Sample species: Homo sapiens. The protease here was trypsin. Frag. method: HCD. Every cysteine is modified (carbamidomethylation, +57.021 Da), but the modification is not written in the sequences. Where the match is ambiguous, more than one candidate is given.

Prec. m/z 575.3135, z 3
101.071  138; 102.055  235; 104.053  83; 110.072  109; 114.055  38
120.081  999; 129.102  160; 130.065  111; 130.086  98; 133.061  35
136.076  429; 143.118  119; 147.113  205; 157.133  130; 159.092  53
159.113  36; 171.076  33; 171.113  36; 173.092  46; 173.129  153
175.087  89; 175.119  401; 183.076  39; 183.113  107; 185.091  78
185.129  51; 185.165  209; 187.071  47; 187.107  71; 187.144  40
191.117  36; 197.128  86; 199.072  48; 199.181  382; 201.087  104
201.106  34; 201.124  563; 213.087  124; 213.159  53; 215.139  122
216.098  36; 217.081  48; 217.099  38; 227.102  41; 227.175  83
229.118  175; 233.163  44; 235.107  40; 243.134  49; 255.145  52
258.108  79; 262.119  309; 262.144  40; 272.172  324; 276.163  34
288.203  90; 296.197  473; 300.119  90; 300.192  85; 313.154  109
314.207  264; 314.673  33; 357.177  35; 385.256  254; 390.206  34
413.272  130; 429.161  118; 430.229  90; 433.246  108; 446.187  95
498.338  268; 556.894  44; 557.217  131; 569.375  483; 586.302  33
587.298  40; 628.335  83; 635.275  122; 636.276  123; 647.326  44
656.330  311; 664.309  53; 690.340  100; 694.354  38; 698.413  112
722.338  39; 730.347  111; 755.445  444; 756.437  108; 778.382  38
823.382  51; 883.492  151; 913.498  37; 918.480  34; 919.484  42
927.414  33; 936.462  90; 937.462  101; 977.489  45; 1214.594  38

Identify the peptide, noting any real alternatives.
LSLVPDSEQGEAILPR
Match probability: 99%

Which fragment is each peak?
201.124  b(2)
569.375  y(5)
296.197  b(3)-H2O
755.445  y(7)
175.119  y(1)
272.172  y(2)
656.330  y(12)^2+
498.338  y(4)
314.207  b(3)
385.256  y(3)
102.055  E immonium
173.129  a(2)
883.492  y(8)
101.071  Q immonium
557.217  int. PDSEQ
413.272  b(4)
429.161  int. PDSE
698.413  y(6)
433.246  y(8)-H2O^2+
183.113  b(2)-H2O
300.119  int. PDS
300.192  int. SLV
258.108  int. GEA
255.145  y(2)-NH3
647.326  y(12)-H2O^2+
1214.594  y(11)

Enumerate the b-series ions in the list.
b2, b3 and b4.

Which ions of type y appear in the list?
y1, y2, y3, y4, y5, y6, y7, y8, y11 and y12.